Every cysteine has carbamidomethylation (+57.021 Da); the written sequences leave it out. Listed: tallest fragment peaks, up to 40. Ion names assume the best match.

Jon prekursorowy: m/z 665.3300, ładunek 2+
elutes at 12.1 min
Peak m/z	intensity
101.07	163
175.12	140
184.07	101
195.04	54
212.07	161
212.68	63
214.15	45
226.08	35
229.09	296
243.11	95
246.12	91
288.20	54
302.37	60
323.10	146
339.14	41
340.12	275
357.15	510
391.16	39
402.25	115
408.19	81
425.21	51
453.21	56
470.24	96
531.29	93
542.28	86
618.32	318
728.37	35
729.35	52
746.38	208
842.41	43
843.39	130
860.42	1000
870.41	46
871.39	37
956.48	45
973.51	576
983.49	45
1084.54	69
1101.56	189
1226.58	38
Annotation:
175.12: y1
288.20: y2
402.25: y3
531.29: y4
618.32: y5
746.38: y6
860.42: y7
973.51: y8
1101.56: y9
229.09: b2
357.15: b3
470.24: b4
728.37: y6-H2O
729.35: y6-NH3
842.41: y7-H2O
843.39: y7-NH3
956.48: y8-NH3
1084.54: y9-NH3
542.28: y9-H2O(2+)
212.07: b2-NH3
339.14: b3-H2O
340.12: b3-NH3
453.21: b4-NH3
243.11: int. NQ
101.07: imm(Q)
Call: NNQINQSENLR, probability 0.99
Mods: none | Formula: C52H88N20O21 | Bond coverage: 9 of 10 | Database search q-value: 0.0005 | Precursor neutral mass: 1328.645 Da | Residues the ladder does not order: none

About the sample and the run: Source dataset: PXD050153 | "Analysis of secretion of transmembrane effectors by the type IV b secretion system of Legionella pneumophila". This one is from Legionella pneumophila. Digestion of the proteins employed trypsin. Instrument: Q Exactive, HCD.